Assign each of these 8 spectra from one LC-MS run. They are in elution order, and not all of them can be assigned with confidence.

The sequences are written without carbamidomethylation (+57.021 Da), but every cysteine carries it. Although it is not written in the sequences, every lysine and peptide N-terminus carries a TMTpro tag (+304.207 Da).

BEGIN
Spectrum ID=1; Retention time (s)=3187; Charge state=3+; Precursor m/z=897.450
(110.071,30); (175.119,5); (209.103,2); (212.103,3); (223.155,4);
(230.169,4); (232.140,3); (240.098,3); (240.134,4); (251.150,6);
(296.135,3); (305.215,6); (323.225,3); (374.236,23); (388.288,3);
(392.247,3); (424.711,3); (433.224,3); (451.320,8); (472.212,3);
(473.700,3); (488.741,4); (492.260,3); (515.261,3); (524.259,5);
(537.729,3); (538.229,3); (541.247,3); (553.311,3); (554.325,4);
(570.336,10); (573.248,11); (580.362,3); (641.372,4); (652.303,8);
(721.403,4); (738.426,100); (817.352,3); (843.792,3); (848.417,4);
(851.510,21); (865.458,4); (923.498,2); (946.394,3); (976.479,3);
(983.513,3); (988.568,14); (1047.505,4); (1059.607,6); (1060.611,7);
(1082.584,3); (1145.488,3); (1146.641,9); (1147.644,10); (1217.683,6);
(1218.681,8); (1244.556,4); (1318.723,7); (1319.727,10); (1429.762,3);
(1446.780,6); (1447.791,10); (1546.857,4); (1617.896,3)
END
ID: S[+79.9663]PTM[+15.9949]EQAVQTASAHLPAPAAVGR (confident, 99%)
Precursor neutral mass: 2689.328 Da
Fragment assignments:
* 738.426 = y8
* 110.071 = immonium H
* 851.510 = y9
* 988.568 = y10
* 1147.644 = y12 iso1
* 1319.727 = y14 iso1
* 570.336 = y6
* 1447.791 = y15 iso1
* 1146.641 = y12
* 1218.681 = y13 iso1
* 652.303 = b3-H2O
* 1060.611 = y11 iso1
* 1318.723 = y14
* 1217.683 = y13
* 1059.607 = y11
* 1446.780 = y15
* 305.215 = cleaved tag
* 251.150 = int. HL
* 175.119 = y1
* 641.372 = y7
* 721.403 = y8-NH3
* 223.155 = int. HL-CO
* 848.417 = b5-H3PO4
* 1244.556 = b8
* 240.134 = int. APA
* 1047.505 = b7-H3PO4
* 1429.762 = y15-NH3
* 946.394 = b5
* 232.140 = y2
* 1145.488 = b7
* 817.352 = b4
* 553.311 = y6-NH3
* 976.479 = b6-H3PO4
* 296.135 = int. SAH
* 472.212 = b1
* 209.103 = int. AH

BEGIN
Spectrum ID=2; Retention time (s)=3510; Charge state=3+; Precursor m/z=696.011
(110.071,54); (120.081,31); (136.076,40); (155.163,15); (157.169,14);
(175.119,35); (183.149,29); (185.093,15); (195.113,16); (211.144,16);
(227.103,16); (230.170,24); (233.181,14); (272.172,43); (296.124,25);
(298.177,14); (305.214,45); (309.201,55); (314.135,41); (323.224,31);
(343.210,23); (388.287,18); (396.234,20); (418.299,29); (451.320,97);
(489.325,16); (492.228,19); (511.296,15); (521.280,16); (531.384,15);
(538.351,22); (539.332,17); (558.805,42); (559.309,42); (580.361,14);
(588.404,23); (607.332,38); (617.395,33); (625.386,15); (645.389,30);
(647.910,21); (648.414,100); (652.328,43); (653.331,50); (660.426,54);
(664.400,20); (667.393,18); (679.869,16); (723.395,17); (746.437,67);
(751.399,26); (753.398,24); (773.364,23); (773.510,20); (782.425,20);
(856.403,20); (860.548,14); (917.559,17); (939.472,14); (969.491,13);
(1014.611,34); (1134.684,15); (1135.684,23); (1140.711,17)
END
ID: SMEVLS[+79.9663]VTDGGSPVPAR (likely, 65%); or SMEVLSVTDGGS[+79.9663]PVPAR (unlikely, 15%); or SMEVLSVT[+79.9663]DGGSPVPAR (unlikely, 10%)
Precursor neutral mass: 2085.011 Da
Fragment assignments for the first candidate:
* 305.214 = cleaved tag
* 652.328 = b3
* 175.119 = y1
* 751.399 = b4
* 343.210 = y3
* 773.364 = y15-H2O^2+
* 539.332 = y5

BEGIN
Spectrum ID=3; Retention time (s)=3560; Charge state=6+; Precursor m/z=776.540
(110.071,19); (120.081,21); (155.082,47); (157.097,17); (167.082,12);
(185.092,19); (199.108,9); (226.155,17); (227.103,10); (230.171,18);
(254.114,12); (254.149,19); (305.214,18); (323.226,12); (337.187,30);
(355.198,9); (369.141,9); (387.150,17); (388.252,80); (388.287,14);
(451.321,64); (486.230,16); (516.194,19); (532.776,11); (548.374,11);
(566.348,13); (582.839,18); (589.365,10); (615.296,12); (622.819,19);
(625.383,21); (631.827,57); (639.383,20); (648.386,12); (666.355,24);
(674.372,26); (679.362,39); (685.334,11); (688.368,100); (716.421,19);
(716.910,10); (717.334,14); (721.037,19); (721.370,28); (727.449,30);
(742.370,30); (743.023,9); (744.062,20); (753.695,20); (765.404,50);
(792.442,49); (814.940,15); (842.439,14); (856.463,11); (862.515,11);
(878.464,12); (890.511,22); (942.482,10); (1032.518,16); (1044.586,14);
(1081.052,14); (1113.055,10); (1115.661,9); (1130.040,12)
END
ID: T[+79.9663]PPRDLPTIPGVTSPSSDEPPM[+15.9949]EASQSHLRNS[+79.9663]PEDK (likely, 70%); or T[+79.9663]PPRDLPTIPGVTSPSSDEPPM[+15.9949]EASQS[+79.9663]HLRNSPEDK (unlikely, 15%); or T[+79.9663]PPRDLPTIPGVTSPSSDEPPM[+15.9949]EAS[+79.9663]QSHLRNSPEDK (unlikely, 5%)
Precursor neutral mass: 4653.196 Da
Fragment assignments for the first candidate:
* 688.368 = b9^2+
* 451.321 = y1
* 631.827 = b8^2+
* 765.404 = b11^2+
* 792.442 = y4
* 155.082 = int. PG
* 679.362 = b9-H2O^2+
* 639.383 = b9-H3PO4^2+
* 516.194 = int. PSSDE
* 622.819 = b8-H2O^2+
* 716.421 = b11-H3PO4^2+
* 110.071 = immonium H
* 185.092 = int. SP
* 254.149 = int. PGV
* 582.839 = b8-H3PO4^2+
* 305.214 = cleaved tag
* 157.097 = int. GV
* 387.150 = int. PSSD
* 486.230 = b1
* 814.940 = b12^2+
* 842.439 = y12-H3PO4^2+
* 566.348 = y2
* 615.296 = y7^2+
* 167.082 = int. SP-H2O
* 532.776 = b6^2+
* 856.463 = b13-H2O^2+
* 1113.055 = y17-H3PO4^2+
* 227.103 = int. EP
* 942.482 = y14-H3PO4^2+
* 355.198 = int. PGVT
* 199.108 = int. PT

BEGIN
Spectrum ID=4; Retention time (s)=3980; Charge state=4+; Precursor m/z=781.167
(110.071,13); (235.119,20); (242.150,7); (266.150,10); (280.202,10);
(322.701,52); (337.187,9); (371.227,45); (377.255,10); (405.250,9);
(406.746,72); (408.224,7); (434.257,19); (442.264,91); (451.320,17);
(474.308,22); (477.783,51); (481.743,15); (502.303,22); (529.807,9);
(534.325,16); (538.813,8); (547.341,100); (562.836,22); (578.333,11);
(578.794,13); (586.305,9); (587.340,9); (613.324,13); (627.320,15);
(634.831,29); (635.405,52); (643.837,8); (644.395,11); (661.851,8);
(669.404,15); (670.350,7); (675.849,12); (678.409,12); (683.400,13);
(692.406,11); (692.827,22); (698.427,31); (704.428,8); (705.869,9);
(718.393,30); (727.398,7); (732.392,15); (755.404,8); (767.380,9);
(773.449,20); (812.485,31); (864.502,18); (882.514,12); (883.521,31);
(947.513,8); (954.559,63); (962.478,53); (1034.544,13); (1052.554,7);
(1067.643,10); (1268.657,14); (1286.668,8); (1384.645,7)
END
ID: ELPPAAAIGATSLVAAPHSSSSS[+79.9663]PSK (possible, 60%); or ELPPAAAIGATSLVAAPHS[+79.9663]SSSSPSK (unlikely, 10%); or ELPPAAAIGATSLVAAPHSSS[+79.9663]SSPSK (unlikely, 5%); or ELPPAAAIGATSLVAAPHSS[+79.9663]SSSPSK (unlikely, 5%)
Precursor neutral mass: 3120.639 Da
Fragment assignments for the first candidate:
* 547.341 = b2
* 954.559 = b7
* 635.405 = y3
* 371.227 = int. SLVA
* 812.485 = b5
* 883.521 = b6
* 692.827 = y10^2+
* 434.257 = b1
* 451.320 = y1
* 110.071 = immonium H
* 644.395 = b3
* 266.150 = int. PPA
* 1067.643 = b8
* 337.187 = int. PPAA
* 643.837 = y10-H3PO4^2+
* 704.428 = y4-H3PO4
* 1286.668 = y10-H3PO4
* 408.224 = int. PPAAA
* 1384.645 = y10
* 242.150 = int. AIG
* 1052.554 = y8-H3PO4

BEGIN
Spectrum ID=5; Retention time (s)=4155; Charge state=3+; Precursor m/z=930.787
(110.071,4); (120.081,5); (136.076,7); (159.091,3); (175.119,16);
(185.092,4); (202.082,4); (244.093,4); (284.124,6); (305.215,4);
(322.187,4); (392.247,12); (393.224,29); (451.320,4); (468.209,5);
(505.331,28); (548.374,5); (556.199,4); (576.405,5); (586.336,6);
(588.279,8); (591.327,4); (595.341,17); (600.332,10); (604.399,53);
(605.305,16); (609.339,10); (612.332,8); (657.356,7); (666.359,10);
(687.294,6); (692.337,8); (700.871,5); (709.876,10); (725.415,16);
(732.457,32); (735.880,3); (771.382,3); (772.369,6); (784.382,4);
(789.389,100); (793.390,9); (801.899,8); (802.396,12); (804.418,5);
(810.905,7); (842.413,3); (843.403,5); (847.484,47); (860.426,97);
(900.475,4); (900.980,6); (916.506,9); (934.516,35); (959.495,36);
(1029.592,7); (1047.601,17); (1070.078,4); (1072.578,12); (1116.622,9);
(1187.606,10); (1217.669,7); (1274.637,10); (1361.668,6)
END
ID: SLVQDSLS[+79.9663]TNSSDLVAPSPDAFR (likely, 75%); or SLVQDSLST[+79.9663]NSSDLVAPSPDAFR (unlikely, 20%)
Precursor neutral mass: 2789.339 Da
Fragment assignments for the first candidate:
* 789.389 = y7
* 860.426 = y8
* 604.399 = b3
* 847.484 = b5
* 959.495 = y9
* 934.516 = b6
* 732.457 = b4
* 393.224 = y3
* 505.331 = b2
* 1047.601 = b7
* 605.305 = y5
* 175.119 = y1
* 392.247 = b1
* 1072.578 = y10
* 1187.606 = y11
* 1274.637 = y12
* 1116.622 = b8-H3PO4
* 916.506 = b6-H2O
* 692.337 = y6
* 588.279 = y5-NH3
* 1217.669 = b9-H3PO4
* 1029.592 = b7-H2O
* 1361.668 = y13
* 772.369 = y7-NH3
* 284.124 = int. PDA
* 843.403 = y8-NH3
* 576.405 = a3
* 120.081 = immonium F
* 468.209 = int. PSPDA
* 305.215 = cleaved tag
* 244.093 = int. QD
* 185.092 = int. PS
* 202.082 = int. NS
* 322.187 = y2
* 771.382 = y7-H2O
* 842.413 = y8-H2O

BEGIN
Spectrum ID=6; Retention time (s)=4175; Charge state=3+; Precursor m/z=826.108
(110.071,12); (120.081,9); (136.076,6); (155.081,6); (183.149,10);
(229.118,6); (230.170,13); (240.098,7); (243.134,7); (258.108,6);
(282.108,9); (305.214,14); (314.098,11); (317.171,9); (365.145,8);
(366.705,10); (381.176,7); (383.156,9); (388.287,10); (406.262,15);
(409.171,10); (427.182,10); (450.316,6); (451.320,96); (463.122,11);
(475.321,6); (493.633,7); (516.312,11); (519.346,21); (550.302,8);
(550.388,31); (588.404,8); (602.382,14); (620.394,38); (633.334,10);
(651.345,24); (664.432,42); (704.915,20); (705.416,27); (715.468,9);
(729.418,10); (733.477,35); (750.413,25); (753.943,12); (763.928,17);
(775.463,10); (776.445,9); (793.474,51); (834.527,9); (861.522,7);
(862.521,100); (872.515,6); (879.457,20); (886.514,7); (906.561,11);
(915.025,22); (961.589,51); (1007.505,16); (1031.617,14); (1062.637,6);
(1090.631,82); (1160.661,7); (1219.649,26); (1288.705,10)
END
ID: TITLEVEPS[+79.9663]DTIENVK (likely, 80%); or TITLEVEPSDT[+79.9663]IENVK (unlikely, 15%)
Precursor neutral mass: 2475.302 Da
Fragment assignments for the first candidate:
* 862.521 = b5
* 451.320 = y1
* 1090.631 = b7
* 793.474 = y4
* 961.589 = b6
* 664.432 = y3
* 620.394 = b3
* 733.477 = b4
* 550.388 = y2
* 519.346 = b2
* 406.262 = b1
* 602.382 = b3-H2O
* 305.214 = cleaved tag
* 906.561 = y5
* 775.463 = y4-H2O
* 1288.705 = y9-H3PO4
* 715.468 = b4-H2O
* 776.445 = y4-NH3
* 834.527 = a5
* 243.134 = int. LE
* 1062.637 = a7
* 229.118 = int. EV

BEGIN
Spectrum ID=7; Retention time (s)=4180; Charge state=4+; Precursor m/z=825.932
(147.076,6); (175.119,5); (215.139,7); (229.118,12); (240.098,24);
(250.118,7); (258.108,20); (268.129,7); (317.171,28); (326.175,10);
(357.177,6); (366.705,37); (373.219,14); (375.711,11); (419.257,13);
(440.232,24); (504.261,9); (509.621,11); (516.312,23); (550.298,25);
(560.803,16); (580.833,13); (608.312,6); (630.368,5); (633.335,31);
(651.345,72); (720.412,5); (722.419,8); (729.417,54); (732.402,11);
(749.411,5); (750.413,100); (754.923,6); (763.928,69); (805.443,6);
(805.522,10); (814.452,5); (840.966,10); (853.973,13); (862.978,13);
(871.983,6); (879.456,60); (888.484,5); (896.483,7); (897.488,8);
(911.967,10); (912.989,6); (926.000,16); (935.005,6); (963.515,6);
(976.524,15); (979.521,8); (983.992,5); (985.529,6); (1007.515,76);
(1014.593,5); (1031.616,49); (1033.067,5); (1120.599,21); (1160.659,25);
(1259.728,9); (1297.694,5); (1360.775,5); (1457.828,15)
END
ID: NMTVEQLLTGSPTS[+79.9663]PTVEPEKPTR (confident, 98%)
Precursor neutral mass: 3299.699 Da
Fragment assignments:
* 750.413 = b4
* 1007.515 = b6
* 651.345 = b3
* 763.928 = y11-H3PO4^2+
* 879.456 = b5
* 729.417 = y10^2+
* 1031.616 = y6
* 633.335 = b3-H2O
* 1160.659 = y7
* 550.298 = b2
* 240.098 = int. EQ-H2O
* 516.312 = y6^2+
* 1120.599 = b7
* 258.108 = int. EQ
* 1457.828 = y10
* 373.219 = y3
* 419.257 = b1
* 580.833 = y7^2+
* 862.978 = y13-H3PO4^2+
* 229.118 = int. VE
* 732.402 = b4-H2O
* 911.967 = y13^2+
* 805.522 = y4
* 1259.728 = y8
* 979.521 = a6
* 722.419 = a4
* 215.139 = int. LT
* 935.005 = y15-H3PO4^2+
* 608.312 = y13^3+
* 985.529 = y16-H3PO4^2+
* 357.177 = int. VEQ
* 630.368 = y8^2+
* 175.119 = y1
* 720.412 = y10-H2O^2+
* 1014.593 = y6-NH3
* 1360.775 = y9
* 814.452 = y12-H3PO4^2+
* 983.992 = y15^2+

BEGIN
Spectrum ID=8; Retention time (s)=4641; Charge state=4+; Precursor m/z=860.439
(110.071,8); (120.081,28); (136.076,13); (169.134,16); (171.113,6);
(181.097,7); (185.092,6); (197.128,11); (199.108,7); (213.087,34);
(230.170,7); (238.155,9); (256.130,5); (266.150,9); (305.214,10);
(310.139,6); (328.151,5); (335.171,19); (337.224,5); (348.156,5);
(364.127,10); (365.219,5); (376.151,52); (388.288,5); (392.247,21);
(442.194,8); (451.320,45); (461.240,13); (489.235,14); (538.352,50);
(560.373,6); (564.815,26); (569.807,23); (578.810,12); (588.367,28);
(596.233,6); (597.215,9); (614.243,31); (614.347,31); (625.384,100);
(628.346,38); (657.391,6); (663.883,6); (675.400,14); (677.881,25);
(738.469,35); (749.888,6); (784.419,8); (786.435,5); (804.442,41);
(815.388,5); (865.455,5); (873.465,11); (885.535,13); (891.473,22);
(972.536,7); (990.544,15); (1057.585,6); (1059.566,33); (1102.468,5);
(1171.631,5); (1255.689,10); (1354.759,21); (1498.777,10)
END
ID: SPVSESVS[+79.9663]PVVPDYLPTENGDFLSSK (confident, 99%)
Precursor neutral mass: 3437.727 Da
Fragment assignments:
* 625.384 = y3
* 376.151 = int. PDY
* 538.352 = y2
* 451.320 = y1
* 804.442 = b5
* 738.469 = y4
* 213.087 = int. PD
* 1059.566 = b8-H3PO4
* 614.243 = int. PTENGD
* 120.081 = immonium F
* 588.367 = b3
* 891.473 = b6
* 1354.759 = b11-H3PO4
* 392.247 = b1
* 169.134 = int. PV-CO
* 990.544 = b7
* 489.235 = int. PDYL
* 675.400 = b4
* 885.535 = y5
* 136.076 = immonium Y
* 873.465 = b6-H2O
* 197.128 = int. PV
* 364.127 = int. VS[+79.9663]P
* 1498.777 = y11
* 1255.689 = b10-H3PO4
* 305.214 = cleaved tag
* 442.194 = int. PTEN
* 181.097 = int. PT-H2O
* 972.536 = b7-H2O
* 199.108 = int. PT
* 310.139 = int. PTE-H2O
* 1057.585 = y7
* 749.888 = y11^2+
* 560.373 = a3
* 171.113 = int. PT-CO
* 185.092 = int. PD-CO
* 657.391 = b4-H2O
* 1171.631 = y8
* 328.151 = int. PTE
* 786.435 = b5-H2O

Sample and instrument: The sample was taken from Homo sapiens. The study asks how 3D spheroid culture, which mimics malignant peritoneal effusion, changes the proteome and phosphoproteome of high grade endometrial carcinoma cells, and whether the kinase MAPK14 (p38a) is needed for these changes. Wild type and MAPK14 knockout HEC-50B cells were grown as 2D monolayers or 3D spheroids for 12 days in biological triplicate, then TMTpro 16plex labelled and pooled. These runs are the phosphopeptide-enriched fractions of the pooled plex. Recorded for this sample: strain: HEC-50B; material: cells; time: 12 days culture; extract: phosphopeptides (Fe-NTA enrichment); mixed conditions: wild type and MAPK14 knockout, 2D monolayer and 3D spheroid; fraction: 2. Protein digestion was performed with trypsin. The mass spectrometer used was Orbitrap Exploris 480, with HCD as the fragmentation method.